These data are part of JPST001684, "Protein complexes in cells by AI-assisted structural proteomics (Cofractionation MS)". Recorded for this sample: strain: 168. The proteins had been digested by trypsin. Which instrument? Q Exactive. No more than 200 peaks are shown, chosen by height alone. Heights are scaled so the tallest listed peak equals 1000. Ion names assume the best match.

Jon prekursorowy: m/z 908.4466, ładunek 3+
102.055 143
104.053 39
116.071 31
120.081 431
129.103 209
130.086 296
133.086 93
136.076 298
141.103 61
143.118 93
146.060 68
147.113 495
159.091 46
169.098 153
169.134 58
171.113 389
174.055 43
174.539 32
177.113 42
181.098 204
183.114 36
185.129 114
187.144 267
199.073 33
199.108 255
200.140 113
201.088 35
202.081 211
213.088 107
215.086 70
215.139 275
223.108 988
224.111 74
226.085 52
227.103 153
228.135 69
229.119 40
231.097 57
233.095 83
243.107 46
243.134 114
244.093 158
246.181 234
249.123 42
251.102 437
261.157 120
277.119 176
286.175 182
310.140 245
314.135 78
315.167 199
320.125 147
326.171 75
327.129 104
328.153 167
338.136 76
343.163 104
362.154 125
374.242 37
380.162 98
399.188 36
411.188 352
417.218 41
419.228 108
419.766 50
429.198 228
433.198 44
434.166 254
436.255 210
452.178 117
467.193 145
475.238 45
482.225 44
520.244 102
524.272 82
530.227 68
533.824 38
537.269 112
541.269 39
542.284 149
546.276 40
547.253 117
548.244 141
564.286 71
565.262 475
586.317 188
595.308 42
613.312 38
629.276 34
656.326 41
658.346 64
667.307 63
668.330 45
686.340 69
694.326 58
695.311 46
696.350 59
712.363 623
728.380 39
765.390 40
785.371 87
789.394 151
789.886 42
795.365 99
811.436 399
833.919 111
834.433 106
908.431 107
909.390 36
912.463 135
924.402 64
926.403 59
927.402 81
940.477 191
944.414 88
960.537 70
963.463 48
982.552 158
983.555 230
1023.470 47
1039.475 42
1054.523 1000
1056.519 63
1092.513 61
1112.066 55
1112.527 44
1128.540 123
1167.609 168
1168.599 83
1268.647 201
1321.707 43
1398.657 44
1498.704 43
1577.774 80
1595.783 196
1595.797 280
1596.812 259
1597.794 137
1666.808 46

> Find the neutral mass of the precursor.
2722.318 Da. Working: subtract the proton mass 1.00728 from the m/z, then multiply by 3.

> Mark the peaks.
m/z 147.113: y1
m/z 246.181: y2
m/z 436.255: y3
m/z 712.363: y5
m/z 811.436: y6
m/z 940.477: y7
m/z 1054.523: y8
m/z 1167.609: y9
m/z 1268.647: y10
m/z 1595.797: y13
m/z 833.919: y14 2+
m/z 251.102: b2
m/z 338.136: b3
m/z 452.178: b4
m/z 565.262: b5
m/z 944.414: b8
m/z 1128.540: b10
m/z 129.103: y1-H2O
m/z 130.086: y1-NH3
m/z 419.228: y3-NH3
m/z 1577.774: y13-H2O
m/z 789.394: y13-H2O 2+
m/z 789.886: y13-NH3 2+
m/z 233.095: b2-H2O
m/z 320.125: b3-H2O
m/z 434.166: b4-H2O
m/z 547.253: b5-H2O
m/z 694.326: b6-H2O
m/z 695.311: b6-NH3
m/z 926.403: b8-H2O
m/z 927.402: b8-NH3
m/z 223.108: a2
m/z 310.140: a3
m/z 537.269: a5
m/z 141.103: AP-CO internal
m/z 169.098: AP internal
m/z 171.113: PT-CO internal
m/z 181.098: PT-H2O internal
m/z 185.129: LA internal
m/z 187.144: TL-CO internal
m/z 199.108: PT internal
m/z 200.140: NI-CO internal
m/z 202.081: SN internal
m/z 213.088: TE-H2O internal
m/z 215.139: TL internal
m/z 228.135: NI internal
m/z 229.119: EV internal
m/z 231.097: TE internal
m/z 244.093: NE internal
m/z 249.123: FE-CO internal
m/z 261.157: IF internal
m/z 277.119: FE internal
m/z 286.175: TLA internal
m/z 315.167: SNI internal
m/z 328.153: PTE internal
m/z 343.163: NEV internal
m/z 362.154: FMT-H2O internal
m/z 380.162: FMT internal
m/z 399.188: APTE internal
m/z 417.218: MTLA internal
m/z 429.198: PTET internal
m/z 467.193: FEW[Trp->Kynurenin] internal
m/z 542.284: PTETI internal
m/z 656.326: PTETIN internal
m/z 102.055: imm. E
m/z 104.053: imm. M
m/z 120.081: imm. F
m/z 136.076: imm. Y
m/z 159.091: imm. W
m/z 224.111: a2 isotope
m/z 1596.812: y13 isotope

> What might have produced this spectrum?
  SYSNIFMTLAPTETINEVFEW[Trp->Kynurenin]VK (0.90)

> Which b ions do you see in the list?
b2, b3, b4, b5, b8 and b10.

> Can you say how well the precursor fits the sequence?
By calculation the m/z is 908.4473, which means an error of -0.8 ppm.